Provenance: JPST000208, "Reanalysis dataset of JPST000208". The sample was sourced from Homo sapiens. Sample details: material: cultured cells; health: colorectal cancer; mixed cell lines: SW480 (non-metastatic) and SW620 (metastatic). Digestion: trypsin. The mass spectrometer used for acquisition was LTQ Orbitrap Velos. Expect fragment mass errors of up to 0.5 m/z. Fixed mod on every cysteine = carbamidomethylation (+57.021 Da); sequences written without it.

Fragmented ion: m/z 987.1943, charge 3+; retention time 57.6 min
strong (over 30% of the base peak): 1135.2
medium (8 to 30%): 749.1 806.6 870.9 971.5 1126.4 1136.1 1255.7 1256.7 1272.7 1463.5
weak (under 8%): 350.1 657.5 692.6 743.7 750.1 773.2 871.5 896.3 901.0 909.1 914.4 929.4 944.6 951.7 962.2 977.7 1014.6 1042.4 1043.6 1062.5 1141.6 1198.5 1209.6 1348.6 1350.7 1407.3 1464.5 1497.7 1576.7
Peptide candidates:
- SFDVNKPGCEVDDLKGGVAGGSILKGVLK: 99%
Formula: C129H215N35O42S
Monoisotopic mass: 2958.5485 Da
Error: +4.3 ppm
Matched intensity: 76%
Observed mass: 2958.561 Da
Fragment ions:
| m/z | ion |
|---|---|
| 1135.2 | y(23)++ |
| 1255.7 | y(14)+ |
| 749.1 | y(16)++ |
| 1126.4 | y(23)-NH3++ or y(23)-H2O++ |
| 1256.7 | y(14)+ iso1 |
| 806.6 | y(17)++ |
| 870.9 | y(26)+++ |
| 971.5 | y(10)+ |
| 1463.5 | b(13)+ |
| 1272.7 | b(25)++ |
| 1042.4 | y(11)+ |
| 1198.5 | y(13)+ |
| 1350.7 | b(27)++ |
| 692.6 | y(15)++ |
| 909.1 | y(27)+++ |
| 1464.5 | b(13)+ iso1 |
| 914.4 | y(9)+ |
| 1576.7 | b(14)+ |
| 657.5 | y(6)+ |
| 896.3 | y(9)-H2O+ |
| 1407.3 | b(28)++ |
| 350.1 | b(3)+ |
| 1348.6 | b(12)+ |
| 1141.6 | y(12)+ |